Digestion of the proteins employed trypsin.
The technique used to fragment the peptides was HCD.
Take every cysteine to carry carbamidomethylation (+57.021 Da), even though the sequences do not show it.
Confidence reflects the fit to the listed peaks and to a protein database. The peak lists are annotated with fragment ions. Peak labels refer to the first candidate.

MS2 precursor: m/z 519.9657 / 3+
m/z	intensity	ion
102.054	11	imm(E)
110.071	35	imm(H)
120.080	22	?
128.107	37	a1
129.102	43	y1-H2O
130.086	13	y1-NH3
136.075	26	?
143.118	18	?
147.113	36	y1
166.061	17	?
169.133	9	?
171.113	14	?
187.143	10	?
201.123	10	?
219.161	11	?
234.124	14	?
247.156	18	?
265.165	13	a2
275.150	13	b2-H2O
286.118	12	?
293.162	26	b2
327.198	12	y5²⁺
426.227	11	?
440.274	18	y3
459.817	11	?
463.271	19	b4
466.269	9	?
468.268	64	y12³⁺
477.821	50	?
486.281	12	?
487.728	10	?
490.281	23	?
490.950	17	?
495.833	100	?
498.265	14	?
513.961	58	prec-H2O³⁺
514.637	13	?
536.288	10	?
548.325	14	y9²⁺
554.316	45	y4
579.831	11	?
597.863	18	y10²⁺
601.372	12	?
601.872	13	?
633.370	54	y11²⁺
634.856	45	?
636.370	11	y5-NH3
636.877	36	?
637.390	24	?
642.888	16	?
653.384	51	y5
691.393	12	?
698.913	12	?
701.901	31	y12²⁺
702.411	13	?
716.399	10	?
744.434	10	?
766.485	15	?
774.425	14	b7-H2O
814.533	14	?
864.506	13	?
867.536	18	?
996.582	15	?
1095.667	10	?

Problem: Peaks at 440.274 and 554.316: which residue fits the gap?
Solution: The spacing comes out at 114.042. That corresponds to asparagine (N), residue mass 114.043.

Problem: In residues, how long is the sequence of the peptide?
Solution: It contains 13 residues.

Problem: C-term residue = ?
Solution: Lysine, symbol K.

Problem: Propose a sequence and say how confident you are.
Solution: (ac)-LHAVVETLVNHRK
ID confidence: 99%